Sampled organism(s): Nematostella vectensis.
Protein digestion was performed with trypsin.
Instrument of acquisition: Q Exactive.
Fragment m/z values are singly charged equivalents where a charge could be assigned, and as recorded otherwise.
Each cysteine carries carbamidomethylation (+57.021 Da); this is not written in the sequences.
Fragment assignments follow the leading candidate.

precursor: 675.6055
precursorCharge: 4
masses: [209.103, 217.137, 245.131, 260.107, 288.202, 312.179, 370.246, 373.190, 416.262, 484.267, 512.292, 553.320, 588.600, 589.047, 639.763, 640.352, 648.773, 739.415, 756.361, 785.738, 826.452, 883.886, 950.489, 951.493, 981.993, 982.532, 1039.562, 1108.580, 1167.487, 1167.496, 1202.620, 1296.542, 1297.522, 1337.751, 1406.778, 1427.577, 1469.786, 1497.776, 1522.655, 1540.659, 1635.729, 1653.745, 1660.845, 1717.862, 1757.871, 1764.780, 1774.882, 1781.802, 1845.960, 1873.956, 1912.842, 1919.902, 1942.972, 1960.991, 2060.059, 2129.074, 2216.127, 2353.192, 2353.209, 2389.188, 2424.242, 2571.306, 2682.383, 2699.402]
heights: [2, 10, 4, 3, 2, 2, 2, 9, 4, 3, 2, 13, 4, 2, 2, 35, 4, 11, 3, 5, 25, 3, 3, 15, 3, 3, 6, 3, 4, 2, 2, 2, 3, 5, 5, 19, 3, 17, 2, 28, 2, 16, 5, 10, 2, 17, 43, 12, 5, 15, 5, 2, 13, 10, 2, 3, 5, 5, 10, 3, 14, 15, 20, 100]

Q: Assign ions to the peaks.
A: 288.20 -> y2 +LR; 416.26 -> y3 +Q; 553.32 -> y4 +H; 640.35 -> y5 +S; 739.42 -> y6 +V; 826.45 -> y7 +S; 982.53 -> y9 +GV; 1039.56 -> y10 +G; 1202.62 -> y11 +Y; 2216.13 -> y20; 1108.58 -> y20^2; 2353.21 -> y21 +H; 2424.24 -> y22 +A; 2571.31 -> y23 +F; 484.27 -> b4; 1337.75 -> b12; 1497.78 -> b13 +C; 1660.85 -> b14 +Y; 1717.86 -> b15 +G; 1774.88 -> b16 +G; 1873.96 -> b17 +V; 1960.99 -> b18 +S; 2060.06 -> b19 +V; 1757.87 -> b16-NH3; 1942.97 -> b18-H2O; 2129.07 -> b20-H2O; 1469.79 -> a13; 1845.96 -> a17; 2699.40 -> parent; 209.10 -> int. AH; 217.14 -> int. ML-CO; 245.13 -> int. ML; 260.11 -> int. VC

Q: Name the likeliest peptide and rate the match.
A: KFAHGTMLRPVVCYGGVSVSHQLR - high, 99%

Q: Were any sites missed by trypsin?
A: 1 altogether: after K1.

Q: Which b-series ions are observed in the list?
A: b4, b12, b13, b14, b15, b16, b17, b18 and b19.

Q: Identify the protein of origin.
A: RNA helicase (NEMVEDRAFT_v1g88129, A7RNU5), residues 51 to 74; it is shared, with other genes numbering 1.